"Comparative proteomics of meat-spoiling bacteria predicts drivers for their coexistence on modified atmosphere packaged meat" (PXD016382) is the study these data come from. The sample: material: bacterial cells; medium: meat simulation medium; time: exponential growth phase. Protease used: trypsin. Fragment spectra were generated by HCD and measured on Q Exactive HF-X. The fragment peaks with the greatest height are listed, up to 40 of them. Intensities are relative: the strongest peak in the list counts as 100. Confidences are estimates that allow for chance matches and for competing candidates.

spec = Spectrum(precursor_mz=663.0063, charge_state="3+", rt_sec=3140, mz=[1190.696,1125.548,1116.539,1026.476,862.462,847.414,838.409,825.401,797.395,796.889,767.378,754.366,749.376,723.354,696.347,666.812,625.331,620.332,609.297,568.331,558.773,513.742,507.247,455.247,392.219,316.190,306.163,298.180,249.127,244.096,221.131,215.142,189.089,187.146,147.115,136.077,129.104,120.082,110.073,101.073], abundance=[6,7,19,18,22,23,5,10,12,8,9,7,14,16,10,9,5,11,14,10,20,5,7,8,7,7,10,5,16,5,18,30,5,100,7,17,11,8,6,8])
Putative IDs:
#1 HIGFIGGDNDVLELDGTSK [99%]
Error: +13.9 ppm | Share of listed intensity explained: 26% | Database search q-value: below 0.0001 | Precursor neutral mass: 1985.997 Da
Marked peaks: {"H immonium": 110.073, "F immonium": 120.082, "y(1)-H2O": 129.104, "y(1)": 147.115, "y(4)": 392.219, "b(4)": 455.247, "y(5)": 507.247, "b(10)^2": 513.742, "b(5)": 568.331, "y(6)": 620.332, "y(7)": 749.376, "y(8)": 862.462, "b(10)": 1026.476, "b(11)": 1125.548}